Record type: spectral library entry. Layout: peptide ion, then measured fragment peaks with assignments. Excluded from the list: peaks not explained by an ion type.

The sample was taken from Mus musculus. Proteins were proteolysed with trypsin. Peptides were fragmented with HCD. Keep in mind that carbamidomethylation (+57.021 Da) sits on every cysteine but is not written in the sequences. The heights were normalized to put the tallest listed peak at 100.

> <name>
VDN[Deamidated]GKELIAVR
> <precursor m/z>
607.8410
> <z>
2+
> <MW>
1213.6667
84.045;12 [imm(E-18)]
84.081;20 [imm(K-17)]
86.097;100 [imm(L/I)]
175.119;40 [y1]
186.124;14 [int(GK)]
187.108;12 [a2]
215.103;12 [b2]
345.223;22 [y3]
443.281;33 [y8(2+)]
458.308;21 [y4]
500.793;72 [y9(2+)]
558.306;42 [y10(2+)]
571.391;29 [y5]
598.836;23 [precursor-18(2+)]
700.436;43 [y6]
ID confidence: 99%